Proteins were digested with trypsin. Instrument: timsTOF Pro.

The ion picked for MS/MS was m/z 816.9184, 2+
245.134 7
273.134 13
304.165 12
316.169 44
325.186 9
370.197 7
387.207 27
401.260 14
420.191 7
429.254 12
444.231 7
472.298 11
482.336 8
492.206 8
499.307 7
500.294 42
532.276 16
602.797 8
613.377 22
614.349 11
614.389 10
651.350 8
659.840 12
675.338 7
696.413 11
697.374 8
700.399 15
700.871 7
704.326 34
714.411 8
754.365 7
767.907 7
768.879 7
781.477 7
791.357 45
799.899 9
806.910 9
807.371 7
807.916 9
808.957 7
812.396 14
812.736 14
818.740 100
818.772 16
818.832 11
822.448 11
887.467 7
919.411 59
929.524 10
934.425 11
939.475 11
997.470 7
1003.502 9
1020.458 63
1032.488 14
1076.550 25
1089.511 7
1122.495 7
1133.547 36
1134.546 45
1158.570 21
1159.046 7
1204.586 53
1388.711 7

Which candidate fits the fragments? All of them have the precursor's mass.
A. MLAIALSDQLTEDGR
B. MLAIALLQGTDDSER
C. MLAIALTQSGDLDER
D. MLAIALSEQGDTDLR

C fits best.

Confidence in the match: secure, 99%
Ions assigned: 304.165 is y2 | 532.276 is y4 | 704.326 is y6 | 791.357 is y7 | 919.411 is y8 | 1020.458 is y9 | 1133.547 is y10 | 1204.586 is y11 | 602.797 is y11++ | 1388.711 is y13 | 245.134 is b2 | 316.169 is b3 | 429.254 is b4 | 500.294 is b5 | 613.377 is b6 | 929.524 is b9 | 696.413 is b7-H2O | 401.260 is a4 | 472.298 is a5 | 807.916 is precursor-H2O++ | 1134.546 is y10 M+1